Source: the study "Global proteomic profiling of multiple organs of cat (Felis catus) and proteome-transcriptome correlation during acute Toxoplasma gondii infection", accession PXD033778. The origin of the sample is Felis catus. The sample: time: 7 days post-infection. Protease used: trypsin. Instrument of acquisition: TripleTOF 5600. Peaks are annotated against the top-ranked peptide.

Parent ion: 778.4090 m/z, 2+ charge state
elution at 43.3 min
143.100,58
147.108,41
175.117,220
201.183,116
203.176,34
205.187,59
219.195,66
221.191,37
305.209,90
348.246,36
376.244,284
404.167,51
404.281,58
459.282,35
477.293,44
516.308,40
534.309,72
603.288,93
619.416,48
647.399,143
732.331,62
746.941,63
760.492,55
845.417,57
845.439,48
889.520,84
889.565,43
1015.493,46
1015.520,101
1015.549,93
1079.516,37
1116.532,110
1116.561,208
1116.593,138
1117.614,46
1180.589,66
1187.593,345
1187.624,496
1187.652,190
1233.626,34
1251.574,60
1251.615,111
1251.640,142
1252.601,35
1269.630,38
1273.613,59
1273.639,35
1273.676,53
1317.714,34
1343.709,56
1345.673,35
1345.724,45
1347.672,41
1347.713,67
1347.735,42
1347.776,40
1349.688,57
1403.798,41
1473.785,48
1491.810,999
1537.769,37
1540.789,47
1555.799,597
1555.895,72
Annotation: precursor at 1555.799, b1 at 376.244, y1 at 175.117, y10-CH4SO at 1116.561, b4 at 647.399, y9-CH4SO at 1015.520, y5-CH4SO at 603.288, tag ion at 305.209, b6 at 889.520, b3 at 534.309, y6-CH4SO at 732.331, y7-CH4SO at 845.417, b5 at 760.492, b2 at 477.293, b3-H2O at 516.308, y9 at 1079.516, a1 at 348.246, b2-H2O at 459.282
Best candidate: [iTRAQ8plex]-ATGIIEMVM[Oxidation]DR
Probability: 55%
Could also be: [iTRAQ8plex]-ATGIIEM[Oxidation]VMDR (45%)
Same sequence; the site is what is uncertain.
Protein's organism: Felis catus